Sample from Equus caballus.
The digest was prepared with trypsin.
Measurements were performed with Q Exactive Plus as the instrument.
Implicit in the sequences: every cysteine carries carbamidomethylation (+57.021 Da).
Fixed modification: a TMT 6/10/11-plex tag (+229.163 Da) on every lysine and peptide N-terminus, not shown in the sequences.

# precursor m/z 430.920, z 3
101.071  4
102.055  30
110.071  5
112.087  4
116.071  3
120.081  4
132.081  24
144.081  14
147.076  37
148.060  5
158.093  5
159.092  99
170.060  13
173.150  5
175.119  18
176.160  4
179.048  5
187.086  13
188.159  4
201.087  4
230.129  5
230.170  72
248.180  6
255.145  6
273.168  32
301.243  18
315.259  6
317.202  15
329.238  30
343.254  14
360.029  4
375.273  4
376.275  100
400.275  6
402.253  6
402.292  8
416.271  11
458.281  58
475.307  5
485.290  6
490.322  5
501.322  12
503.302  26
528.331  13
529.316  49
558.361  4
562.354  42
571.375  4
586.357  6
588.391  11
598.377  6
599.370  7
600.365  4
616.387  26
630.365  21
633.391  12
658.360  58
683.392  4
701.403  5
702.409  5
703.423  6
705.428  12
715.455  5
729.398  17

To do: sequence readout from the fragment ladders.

From precursor m/z 430.920 and charge 3+, the neutral mass comes to 1289.738 Da.

y series | from C-terminus | start H2O + H+ (19.018):
y1 376.275: +357.257 = K(+229.16)
y2 562.354: +186.079 = W
y3 633.391: +71.037 = A
Difference between MH+ and the last y ion: 657.35 = a gap, left open

The b series goes from the N-terminus, and its starting value is a proton (1.007):
b1 329.238: +328.231 = V with the terminal +229.16
b2 458.281: +129.043 = E
b3 529.316: +71.035 = A
b4 658.360: +129.044 = E
b5 729.398: +71.038 = A
MH+ less water exceeds the last b ion by 543.34, corresponding to a gap that fits K(+229.16) + W (order open)

Assigned peptide VEAEAWK, theoretical mass 1289.739 Da.

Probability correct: 0.98
Peak labels: 376.275 -> y1, 562.354 -> y2, 633.391 -> y3, 317.202 -> y3^2, 329.238 -> b1, 458.281 -> b2, 529.316 -> b3, 658.360 -> b4, 729.398 -> b5, 273.168 -> y2-NH3^2, 301.243 -> a1, 501.322 -> a3, 630.365 -> a4, 701.403 -> a5, 201.087 -> int. EA, 102.055 -> imm(E), 159.092 -> imm(W), 230.170 -> tag ion